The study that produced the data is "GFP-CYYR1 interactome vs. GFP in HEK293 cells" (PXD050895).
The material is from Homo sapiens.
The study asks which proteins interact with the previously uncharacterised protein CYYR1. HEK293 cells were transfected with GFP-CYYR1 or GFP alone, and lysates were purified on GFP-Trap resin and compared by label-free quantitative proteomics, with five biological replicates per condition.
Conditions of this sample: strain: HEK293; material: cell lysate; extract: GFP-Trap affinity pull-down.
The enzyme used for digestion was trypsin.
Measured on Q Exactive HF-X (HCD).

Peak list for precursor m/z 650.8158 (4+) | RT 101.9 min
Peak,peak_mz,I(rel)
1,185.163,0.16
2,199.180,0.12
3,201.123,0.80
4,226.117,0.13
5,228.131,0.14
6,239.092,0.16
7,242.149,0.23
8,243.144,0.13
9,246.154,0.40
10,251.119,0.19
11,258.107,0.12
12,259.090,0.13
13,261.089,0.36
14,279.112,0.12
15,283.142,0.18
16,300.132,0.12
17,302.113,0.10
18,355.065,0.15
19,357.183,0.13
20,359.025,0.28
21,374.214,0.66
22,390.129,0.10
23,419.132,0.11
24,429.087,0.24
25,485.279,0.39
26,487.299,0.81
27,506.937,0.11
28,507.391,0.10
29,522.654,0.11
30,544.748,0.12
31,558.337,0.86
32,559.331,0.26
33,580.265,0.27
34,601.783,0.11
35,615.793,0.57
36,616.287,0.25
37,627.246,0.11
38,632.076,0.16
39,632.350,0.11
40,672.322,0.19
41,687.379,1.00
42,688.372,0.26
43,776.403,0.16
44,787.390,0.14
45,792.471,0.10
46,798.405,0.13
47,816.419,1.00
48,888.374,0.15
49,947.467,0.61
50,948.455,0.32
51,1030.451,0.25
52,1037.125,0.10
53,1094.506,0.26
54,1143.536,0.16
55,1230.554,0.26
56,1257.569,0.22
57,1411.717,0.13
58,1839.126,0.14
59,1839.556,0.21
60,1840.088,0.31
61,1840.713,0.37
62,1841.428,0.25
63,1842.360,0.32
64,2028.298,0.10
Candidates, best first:
- SISDKQQWDAAIYFMEEALQAR 99%
Calculated mass: 2599.2377 Da | Precursor error: -1.4 ppm | Intensity explained: 55% | Cleavages seen: 13 of 21 | Organism: Homo sapiens | Measured neutral mass: 2599.234 Da
Peak annotations: 246.154 is y2 | 374.214 is y3 | 487.299 is y4 | 558.337 is y5 | 687.379 is y6 | 816.419 is y7 | 947.467 is y8 | 1257.569 is y10 | 201.123 is b2 | 787.390 is b7 | 544.748 is b9(2+) | 580.265 is b10(2+) | 1230.554 is b11 | 615.793 is b11(2+) | 672.322 is b12(2+) | 357.183 is y3-NH3 | 798.405 is y7-H2O | 242.149 is internal LQ | 258.107 is internal DAA | 259.090 is internal EE | 261.089 is internal ME | 302.113 is internal WD | 390.129 is internal MEE